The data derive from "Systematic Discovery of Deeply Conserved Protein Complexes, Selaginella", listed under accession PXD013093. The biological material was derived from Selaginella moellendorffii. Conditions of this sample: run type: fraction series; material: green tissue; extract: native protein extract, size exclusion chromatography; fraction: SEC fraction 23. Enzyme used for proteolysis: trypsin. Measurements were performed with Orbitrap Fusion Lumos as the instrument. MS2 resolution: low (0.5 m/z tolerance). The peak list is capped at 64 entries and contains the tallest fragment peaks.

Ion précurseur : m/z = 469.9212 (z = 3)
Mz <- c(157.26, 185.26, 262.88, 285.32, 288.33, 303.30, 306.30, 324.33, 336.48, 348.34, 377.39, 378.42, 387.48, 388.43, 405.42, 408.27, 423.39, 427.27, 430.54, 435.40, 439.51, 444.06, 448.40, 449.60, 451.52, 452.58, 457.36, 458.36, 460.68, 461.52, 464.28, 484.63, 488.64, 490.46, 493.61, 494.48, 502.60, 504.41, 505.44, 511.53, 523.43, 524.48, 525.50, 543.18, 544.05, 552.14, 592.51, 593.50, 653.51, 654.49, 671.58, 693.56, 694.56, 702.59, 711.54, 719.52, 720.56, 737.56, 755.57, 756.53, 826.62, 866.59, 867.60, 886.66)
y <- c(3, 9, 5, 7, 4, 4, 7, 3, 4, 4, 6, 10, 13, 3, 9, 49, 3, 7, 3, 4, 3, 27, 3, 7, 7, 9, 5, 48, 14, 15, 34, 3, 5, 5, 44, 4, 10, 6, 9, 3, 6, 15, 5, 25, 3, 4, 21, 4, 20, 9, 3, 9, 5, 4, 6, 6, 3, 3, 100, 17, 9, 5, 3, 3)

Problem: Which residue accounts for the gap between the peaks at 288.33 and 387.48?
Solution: They sit 99.15 apart, and that matches valine (V) (residue mass 99.07).

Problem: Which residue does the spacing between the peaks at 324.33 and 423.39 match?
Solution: The gap comes to 99.06. The residue that fits is valine (V), residue mass 99.07.

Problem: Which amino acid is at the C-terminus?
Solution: Arginine [R].

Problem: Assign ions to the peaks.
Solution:
  288.33 y2 +IR
  387.48 y3 +V
  524.48 y4 +H
  444.06 y7²⁺ +TNF
  493.61 y8²⁺ +V
  543.18 y9²⁺ +V
  408.27 y10³⁺ +H
  324.33 b3 +EGH
  423.39 b4 +V
  653.51 y5-H2O
  502.60 b9-H2O²⁺ or b9-NH3²⁺
  464.28 precursor-H2O³⁺
  388.43 y3 13C
  525.50 y4 13C
  654.49 y5-H2O 13C

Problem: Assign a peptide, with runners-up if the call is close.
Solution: EGHVVTNFHVIR, probability 0.99